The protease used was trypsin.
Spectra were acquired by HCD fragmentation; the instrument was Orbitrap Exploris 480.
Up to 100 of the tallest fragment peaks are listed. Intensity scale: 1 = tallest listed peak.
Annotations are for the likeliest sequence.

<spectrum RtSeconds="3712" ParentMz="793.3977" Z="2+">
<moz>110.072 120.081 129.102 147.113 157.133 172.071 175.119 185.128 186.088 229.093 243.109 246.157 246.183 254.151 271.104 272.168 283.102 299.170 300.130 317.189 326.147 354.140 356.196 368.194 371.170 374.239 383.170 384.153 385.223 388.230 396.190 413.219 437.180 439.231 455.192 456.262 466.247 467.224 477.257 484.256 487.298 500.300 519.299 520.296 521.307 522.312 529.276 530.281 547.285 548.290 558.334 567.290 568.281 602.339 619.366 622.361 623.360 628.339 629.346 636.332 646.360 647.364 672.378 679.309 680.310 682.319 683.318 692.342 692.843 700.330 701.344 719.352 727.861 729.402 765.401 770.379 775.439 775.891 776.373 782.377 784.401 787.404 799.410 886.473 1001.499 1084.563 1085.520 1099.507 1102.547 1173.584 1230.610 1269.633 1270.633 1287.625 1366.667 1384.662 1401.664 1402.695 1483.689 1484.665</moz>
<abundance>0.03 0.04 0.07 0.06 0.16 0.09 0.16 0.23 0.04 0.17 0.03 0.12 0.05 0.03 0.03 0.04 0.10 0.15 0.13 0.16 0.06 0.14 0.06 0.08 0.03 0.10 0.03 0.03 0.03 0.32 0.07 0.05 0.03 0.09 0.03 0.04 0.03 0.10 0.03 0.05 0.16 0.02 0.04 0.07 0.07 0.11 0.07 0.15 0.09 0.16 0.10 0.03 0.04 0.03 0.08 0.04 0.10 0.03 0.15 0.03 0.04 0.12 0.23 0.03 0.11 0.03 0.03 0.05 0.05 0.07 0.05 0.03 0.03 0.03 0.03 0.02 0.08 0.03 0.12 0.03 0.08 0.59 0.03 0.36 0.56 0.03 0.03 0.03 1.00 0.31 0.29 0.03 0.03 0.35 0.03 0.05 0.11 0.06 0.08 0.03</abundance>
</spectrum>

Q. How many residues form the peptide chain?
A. 17 residues long.

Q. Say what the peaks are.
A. 175.119 y1 +R, 246.157 y2 +A, 317.189 y3 +A, 388.230 y4 +A, 487.298 y5 +V, 558.334 y6 +A, 672.378 y7 +N, 787.404 y8 +D, 886.473 y9 +V, 1001.499 y10 +D, 1102.547 y11 +T, 1173.584 y12 +A, 1230.610 y13 +G, 1287.625 y14 +G, 1401.664 y15 +N, 701.344 y15(2+), 185.128 b2 +LA, 299.170 b3 +N, 356.196 b4 +G, 413.219 b5 +G, 484.256 b6 +A, 700.330 b8 +TD, 1099.507 b12, 770.379 y8-NH3, 1085.520 y11-NH3, 692.342 y15-H2O(2+), 727.861 y16-H2O(2+), 396.190 b5-NH3, 467.224 b6-NH3, 567.290 b7-H2O, 682.319 b8-H2O, 157.133 a2, 784.401 p-H2O(2+), 172.071 int(NG), 186.088 int(AN), 229.093 int(NGG), 243.109 int(ANG), 300.130 int(ANGG), 692.843 y15-H2O(2+) 13C

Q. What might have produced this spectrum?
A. LANGGATDVDNAVAAAR
Certainty: 0.99

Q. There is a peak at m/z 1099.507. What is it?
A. The ion at m/z 1099.507 is b12, corresponding to the first 12 residues (LANGGATDVDNA), charge 1+.

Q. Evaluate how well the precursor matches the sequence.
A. m/z calculated: 793.4001. Resulting error: -3.0 ppm.

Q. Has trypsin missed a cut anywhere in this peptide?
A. Zero missed sites.

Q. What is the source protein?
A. Aldehyde dehydrogenase (RL2745, Q1MFP0, Rhizobium johnstonii), residues 64 to 80; the same sequence is also encoded elsewhere (other genes: 1).